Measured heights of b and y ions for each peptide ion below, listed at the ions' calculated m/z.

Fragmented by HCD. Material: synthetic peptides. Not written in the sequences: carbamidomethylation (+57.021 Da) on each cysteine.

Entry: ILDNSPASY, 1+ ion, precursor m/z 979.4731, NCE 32
182.081 (10) [y1]
227.175 (16) [b2]
269.113 (40) [y2]
340.150 (10) [y3]
342.202 (15) [b3]
437.203 (100) [y4]
456.245 (6) [b4]
524.235 (13) [y5]
543.277 (17) [b5]
640.330 (3) [b6]
711.367 (2) [b7]
798.399 (1) [b8]

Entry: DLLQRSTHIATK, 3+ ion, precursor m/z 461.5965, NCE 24
147.113 (4) [y1]
229.118 (14) [b2]
248.160 (3) [y2]
285.174 (4) [y5^2]
319.198 (5) [y3]
342.202 (1) [b3]
432.282 (8) [y4]
457.264 (5) [y8^2]
476.254 (11) [b8^2]
521.294 (28) [y9^2]
532.796 (6) [b9^2]
568.315 (9) [b10^2]
569.341 (12) [y5]
577.836 (100) [y10^2]
618.838 (6) [b11^2]
634.378 (1) [y11^2]
814.442 (4) [b7]
951.501 (1) [b8]

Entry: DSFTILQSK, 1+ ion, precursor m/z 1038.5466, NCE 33
147.113 (5) [y1]
203.066 (6) [b2]
234.145 (29) [y2]
350.135 (21) [b3]
362.203 (43) [y3]
451.182 (100) [b4]
475.287 (89) [y4]
564.266 (33) [b5]
588.372 (21) [y5]
677.350 (16) [b6]
689.419 (14) [y6]
805.409 (3) [b7]
836.488 (5) [y7]
892.441 (3) [b8]
923.520 (6) [y8]

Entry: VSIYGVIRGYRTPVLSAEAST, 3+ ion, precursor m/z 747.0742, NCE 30
120.066 (3) [y1]
187.108 (25) [b2]
207.098 (2) [y2]
278.135 (10) [y3]
300.192 (4) [b3]
463.255 (1) [b4]
619.345 (1) [b6]
632.862 (2) [b11^2]
683.385 (2) [b12^2]
731.912 (3) [b13^2]
781.446 (12) [b14^2]
810.939 (1) [y15^2]
837.988 (29) [b15^2]
881.504 (25) [b16^2]
888.984 (22) [y17^2]
917.023 (5) [b17^2]
945.552 (2) [b9]
970.515 (26) [y18^2]
981.544 (100) [b18^2]
1017.063 (58) [b19^2]
1027.057 (12) [y19^2]
1060.579 (1) [b20^2]
1070.573 (12) [y20^2]

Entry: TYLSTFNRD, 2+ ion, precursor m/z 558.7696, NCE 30
265.118 (74) [b2]
378.202 (7) [b3]
404.189 (6) [y3]
551.257 (12) [y4]
652.305 (22) [y5]
739.337 (97) [y6]
852.421 (100) [y7]
1015.484 (4) [y8]

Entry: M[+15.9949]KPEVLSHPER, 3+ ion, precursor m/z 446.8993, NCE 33
175.119 (24) [y1]
201.111 (5) [y3^2]
269.640 (12) [y4^2]
276.138 (16) [b2]
304.162 (4) [y2]
313.156 (7) [y5^2]
369.698 (6) [y6^2]
401.214 (100) [y3]
419.233 (14) [y7^2]
483.754 (8) [y8^2]
502.233 (4) [b4]
532.280 (81) [y9^2]
538.273 (24) [y4]
596.328 (3) [y10^2]
601.301 (20) [b5]
625.305 (50) [y5]
714.385 (3) [b6]
738.389 (34) [y6]
801.417 (5) [b7]
837.458 (30) [y7]
966.500 (17) [y8]
1063.553 (2) [y9]

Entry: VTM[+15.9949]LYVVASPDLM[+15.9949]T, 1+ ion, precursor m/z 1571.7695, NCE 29
267.101 (10) [y2]
348.159 (10) [b3]
380.185 (9) [y3]
461.243 (17) [b4]
592.265 (100) [y5]
624.306 (43) [b5]
679.297 (45) [y6]
723.375 (51) [b6]
750.334 (13) [y7]
822.443 (22) [b7]
849.402 (14) [y8]
893.480 (17) [b8]
948.471 (5) [y9]
980.512 (13) [b9]
1305.676 (2) [b12]

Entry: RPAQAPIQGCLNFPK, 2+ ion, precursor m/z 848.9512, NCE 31
147.113 (18) [y1]
244.166 (100) [y2]
254.161 (3) [b2]
367.719 (2) [b7^2]
391.234 (22) [y3]
431.748 (7) [b8^2]
453.257 (8) [b4]
460.259 (8) [b9^2]
505.277 (9) [y4]
524.294 (22) [b5]
540.274 (15) [b10^2]
596.816 (8) [b11^2]
618.361 (4) [y5]
653.838 (11) [b12^2]
727.372 (25) [b13^2]
734.431 (21) [b7]
778.392 (2) [y6]
835.413 (5) [y7]
862.489 (25) [b8]
919.511 (14) [b9]
963.472 (3) [y8]
1079.542 (19) [b10]
1173.609 (2) [y10]
1192.625 (13) [b11]
1306.668 (37) [b12]
1453.737 (56) [b13]
1540.794 (3) [y14]

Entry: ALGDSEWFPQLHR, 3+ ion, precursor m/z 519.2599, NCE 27
175.119 (8) [y1]
185.128 (24) [b2]
242.150 (2) [b3]
312.178 (7) [y2]
325.690 (14) [y5^2]
357.177 (2) [b4]
399.224 (4) [y6^2]
425.262 (5) [y3]
492.264 (8) [y7^2]
553.320 (5) [y4]
556.785 (3) [y8^2]
600.301 (15) [y9^2]
650.373 (76) [y5]
657.815 (6) [y10^2]
686.326 (100) [y11^2]
742.868 (7) [y12^2]
759.331 (3) [b7]
797.442 (27) [y6]
983.521 (11) [y7]

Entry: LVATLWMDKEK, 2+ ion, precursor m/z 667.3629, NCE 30
147.113 (9) [y1]
213.160 (65) [b2]
276.155 (5) [y2]
284.197 (18) [b3]
385.245 (14) [b4]
404.250 (18) [y3]
418.702 (3) [y6^2]
475.244 (6) [y7^2]
498.329 (4) [b5]
519.277 (13) [y4]
525.768 (11) [y8^2]
561.287 (54) [y9^2]
610.821 (22) [y10^2]
650.318 (25) [y5]
684.408 (3) [b6]
836.397 (68) [y6]
930.475 (2) [b8]
949.481 (34) [y7]
1050.529 (36) [y8]
1121.566 (100) [y9]
1187.613 (4) [b10]
1220.634 (7) [y10]

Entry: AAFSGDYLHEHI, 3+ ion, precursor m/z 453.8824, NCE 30
132.102 (15) [y1]
143.081 (48) [b2]
269.161 (35) [y2]
398.203 (21) [y3]
406.208 (11) [y6^2]
463.722 (7) [y7^2]
492.233 (51) [y8^2]
535.262 (53) [y4]
535.749 (100) [y9^2]
609.283 (35) [y10^2]
648.346 (32) [y5]
811.410 (16) [y6]
926.437 (13) [y7]
983.458 (35) [y8]
1070.490 (35) [y9]

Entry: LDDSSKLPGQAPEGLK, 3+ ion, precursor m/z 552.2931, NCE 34
147.113 (7) [y1]
229.118 (16) [b2]
260.197 (2) [y2]
272.160 (4) [y5^2]
317.218 (9) [y3]
344.145 (5) [b3]
446.261 (3) [y4]
448.745 (9) [y9^2]
505.287 (2) [y10^2]
518.209 (1) [b5]
543.314 (42) [y5]
569.335 (3) [y11^2]
612.851 (2) [y12^2]
614.351 (16) [y6]
646.304 (15) [b6]
656.367 (3) [y13^2]
713.880 (7) [y14^2]
742.409 (4) [y7]
759.388 (4) [b7]
771.394 (14) [y15^2]
799.431 (12) [y8]
896.484 (100) [y9]
1009.568 (14) [y10]
1137.663 (1) [y11]

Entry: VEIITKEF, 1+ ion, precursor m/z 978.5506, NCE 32
166.086 (2) [y1]
229.118 (86) [b2]
295.129 (3) [y2]
342.202 (100) [b3]
423.224 (35) [y3]
455.286 (19) [b4]
524.271 (30) [y4]
556.334 (15) [b5]
637.356 (7) [y5]
684.429 (4) [b6]
750.440 (7) [y6]
813.472 (33) [b7]